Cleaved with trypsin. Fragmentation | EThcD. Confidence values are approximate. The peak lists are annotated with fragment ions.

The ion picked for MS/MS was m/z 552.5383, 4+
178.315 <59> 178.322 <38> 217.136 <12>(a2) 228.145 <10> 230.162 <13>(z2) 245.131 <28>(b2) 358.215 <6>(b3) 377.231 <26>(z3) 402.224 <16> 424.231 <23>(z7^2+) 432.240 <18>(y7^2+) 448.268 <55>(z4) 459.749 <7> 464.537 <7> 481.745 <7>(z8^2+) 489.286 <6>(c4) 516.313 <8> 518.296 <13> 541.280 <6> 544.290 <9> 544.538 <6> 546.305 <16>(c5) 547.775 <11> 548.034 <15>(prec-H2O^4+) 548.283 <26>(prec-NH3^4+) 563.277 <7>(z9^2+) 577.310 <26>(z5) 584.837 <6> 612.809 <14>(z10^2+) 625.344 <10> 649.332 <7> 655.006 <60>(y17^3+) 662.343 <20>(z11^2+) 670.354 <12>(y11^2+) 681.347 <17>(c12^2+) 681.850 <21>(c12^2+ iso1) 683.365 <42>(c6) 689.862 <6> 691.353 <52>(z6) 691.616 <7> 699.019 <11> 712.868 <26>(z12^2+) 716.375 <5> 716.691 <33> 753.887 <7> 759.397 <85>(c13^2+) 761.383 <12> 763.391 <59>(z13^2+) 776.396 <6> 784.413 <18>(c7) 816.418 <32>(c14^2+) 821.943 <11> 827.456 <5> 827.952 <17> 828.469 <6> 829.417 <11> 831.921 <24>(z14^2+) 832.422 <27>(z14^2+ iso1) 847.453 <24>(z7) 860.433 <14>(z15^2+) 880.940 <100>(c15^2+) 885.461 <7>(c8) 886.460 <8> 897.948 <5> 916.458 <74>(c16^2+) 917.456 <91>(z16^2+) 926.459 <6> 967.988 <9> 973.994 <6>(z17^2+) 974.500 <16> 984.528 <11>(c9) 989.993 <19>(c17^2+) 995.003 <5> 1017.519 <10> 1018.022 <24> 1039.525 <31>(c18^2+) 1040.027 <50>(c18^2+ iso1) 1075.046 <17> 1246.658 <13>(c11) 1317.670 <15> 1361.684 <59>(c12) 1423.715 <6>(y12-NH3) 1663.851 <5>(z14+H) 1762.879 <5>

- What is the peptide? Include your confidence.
  LMLNGHTTVVYDRNEAFVK, probability 0.99

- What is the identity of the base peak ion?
  It is c15^2+ at m/z 880.940: the first 15 residues (LMLNGHTTVVYDRNE), charge 2+.

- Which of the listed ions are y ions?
  y7, y11 and y17.

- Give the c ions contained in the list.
  c4, c5, c6, c7, c8, c9, c11, c12, c13, c14, c15, c16, c17 and c18.

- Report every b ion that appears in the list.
  b2 and b3.